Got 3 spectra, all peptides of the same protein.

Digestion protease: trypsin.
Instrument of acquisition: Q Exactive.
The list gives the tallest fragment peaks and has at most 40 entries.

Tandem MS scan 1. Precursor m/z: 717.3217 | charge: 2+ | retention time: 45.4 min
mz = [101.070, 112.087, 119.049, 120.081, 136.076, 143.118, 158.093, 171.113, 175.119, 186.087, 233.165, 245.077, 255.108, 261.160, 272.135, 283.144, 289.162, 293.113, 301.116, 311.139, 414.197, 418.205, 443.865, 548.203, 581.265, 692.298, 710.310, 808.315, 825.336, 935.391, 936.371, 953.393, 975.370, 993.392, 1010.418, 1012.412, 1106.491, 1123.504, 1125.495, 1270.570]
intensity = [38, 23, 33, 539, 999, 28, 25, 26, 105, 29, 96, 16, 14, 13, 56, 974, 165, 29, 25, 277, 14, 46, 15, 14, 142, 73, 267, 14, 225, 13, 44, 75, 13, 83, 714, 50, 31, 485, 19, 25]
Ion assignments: 175.119 y1 +R | 289.162 y2 +N | 418.205 y3 +E | 581.265 y4 +Y | 710.310 y5 +E | 825.336 y6 +D | 953.393 y7 +Q | 1010.418 y8 +G | 1123.504 y9 +L | 1270.570 y10 +F | 311.139 b2 +YF | 158.093 y1-NH3 | 272.135 y2-NH3 | 692.298 y5-H2O | 808.315 y6-NH3 | 935.391 y7-H2O | 936.371 y7-NH3 | 993.392 y8-NH3 | 283.144 a2 | 143.118 int(LG-CO) | 171.113 int(LG) | 186.087 int(GQ) | 233.165 int(FL-CO) | 245.077 int(DE) | 261.160 int(FL) | 293.113 int(EY) | 301.116 int(GQD) | 414.197 int(LGQD) | 101.070 imm Q | 112.087 imm R-NH3 | 120.081 imm F | 136.076 imm Y
Call: YFLGQDEYENR
Probability correct: 99%

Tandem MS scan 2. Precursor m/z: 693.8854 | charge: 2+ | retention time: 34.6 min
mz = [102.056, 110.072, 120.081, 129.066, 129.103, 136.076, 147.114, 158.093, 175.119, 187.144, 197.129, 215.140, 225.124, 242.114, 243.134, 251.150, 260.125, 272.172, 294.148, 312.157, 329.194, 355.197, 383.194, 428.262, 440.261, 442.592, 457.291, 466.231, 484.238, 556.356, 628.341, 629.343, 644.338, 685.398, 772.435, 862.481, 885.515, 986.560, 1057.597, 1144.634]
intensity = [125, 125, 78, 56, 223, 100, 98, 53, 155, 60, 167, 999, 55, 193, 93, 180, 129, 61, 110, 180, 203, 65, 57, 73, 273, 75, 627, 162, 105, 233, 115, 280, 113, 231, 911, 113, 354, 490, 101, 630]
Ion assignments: 147.114 y1 +K | 457.291 y4 +PGR | 556.356 y5 +V | 685.398 y6 +E | 772.435 y7 +S | 885.515 y8 +L | 986.560 y9 +T | 1057.597 y10 +A | 1144.634 y11 +S | 243.134 b2 +EI | 129.103 y1-H2O | 440.261 y4-NH3 | 225.124 b2-H2O | 312.157 b3-H2O | 383.194 b4-H2O | 484.238 b5-H2O | 102.056 a1 | 215.140 a2 | 197.129 int(VP) | 242.114 int(SAT-H2O) | 260.125 int(SAT)
Call: EISATLSEVPGRK
Probability correct: 99%

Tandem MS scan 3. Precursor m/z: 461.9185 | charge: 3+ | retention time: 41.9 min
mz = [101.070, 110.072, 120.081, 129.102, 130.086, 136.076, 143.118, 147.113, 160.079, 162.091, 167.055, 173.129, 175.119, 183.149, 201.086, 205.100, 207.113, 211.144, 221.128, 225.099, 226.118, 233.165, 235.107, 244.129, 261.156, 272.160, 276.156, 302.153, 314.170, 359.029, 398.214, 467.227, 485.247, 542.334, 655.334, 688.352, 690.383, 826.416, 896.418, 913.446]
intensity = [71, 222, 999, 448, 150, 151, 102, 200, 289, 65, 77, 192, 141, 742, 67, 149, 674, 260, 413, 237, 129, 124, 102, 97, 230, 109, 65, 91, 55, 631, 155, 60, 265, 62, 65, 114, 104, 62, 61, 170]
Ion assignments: 147.113 y1 +K | 261.156 y2 +N | 398.214 y3 +H | 485.247 y4 +S | 826.416 y8 | 913.446 y9 +S | 211.144 b2 +LP | 129.102 y1-H2O | 130.086 y1-NH3 | 244.129 y2-NH3 | 896.418 y9-NH3 | 183.149 a2 | 207.113 int(FS-CO) | 225.099 int(SH) | 235.107 int(FS) | 110.072 imm H | 120.081 imm F
Call: LPIFSGNGLSHNK
Probability correct: 99%

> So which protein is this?
V-type ATP synthase beta chain (atpB, A0A0B7GQB5, Treponema phagedenis).

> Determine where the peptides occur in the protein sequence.
LPIFSGNGLSHNK (148-160), EISATLSEVPGRK (260-272), YFLGQDEYENR (412-422).

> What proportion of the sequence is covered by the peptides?
Sequence coverage is 8% (37 of 481 residues).